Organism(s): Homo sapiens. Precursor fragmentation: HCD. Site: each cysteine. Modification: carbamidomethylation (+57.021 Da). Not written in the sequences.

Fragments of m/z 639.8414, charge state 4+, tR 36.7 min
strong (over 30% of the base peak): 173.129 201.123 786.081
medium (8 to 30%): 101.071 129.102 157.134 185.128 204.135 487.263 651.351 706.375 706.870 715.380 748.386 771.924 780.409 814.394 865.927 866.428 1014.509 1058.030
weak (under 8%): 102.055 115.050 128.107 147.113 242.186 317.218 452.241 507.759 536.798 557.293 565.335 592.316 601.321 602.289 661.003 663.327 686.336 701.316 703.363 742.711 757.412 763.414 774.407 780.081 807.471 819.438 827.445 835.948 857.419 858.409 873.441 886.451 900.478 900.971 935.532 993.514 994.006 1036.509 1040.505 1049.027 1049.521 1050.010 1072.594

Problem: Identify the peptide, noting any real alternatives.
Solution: TVIKEGEEQLQTQHQ[Deamidated]KTFIGKI
Estimated confidence: 0.85

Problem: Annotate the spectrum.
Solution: a2 = 173.13 | b2 = 201.12 | y20+++ = 786.08 | y13++ = 771.92 | y12++ = 715.38 | y12-NH3++ = 706.87 | y11++ = 651.35 | Imm-Q = 101.07 | y19+++ = 748.39 | y18++ = 1058.03 | b9 = 1014.51 | y12-H2O++ = 706.38 | b8 = 886.45 | y2-H2O = 242.19 | y18-NH3++ = 1049.52 | y14-NH3++ = 827.45 | y9++ = 536.80 | b9++ = 507.76 | y14++ = 835.95 | b7 = 757.41 | y17++ = 993.51 | y10-NH3++ = 592.32 | Imm-E = 102.06 | y8 = 935.53 | y3 = 317.22 | y18-H2O++ = 1049.03 | y13-NH3++ = 763.41 | y15++ = 900.48 | y9 = 1072.59

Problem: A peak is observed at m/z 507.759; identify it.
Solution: Assignment for m/z 507.759: b9++, i.e. the first 9 residues (TVIKEGEEQ), charge 2+.

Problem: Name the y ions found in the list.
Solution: y3, y8, y9, y11, y12, y13, y14, y15, y17, y18, y19 and y20.

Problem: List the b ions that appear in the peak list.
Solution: b2, b7, b8 and b9.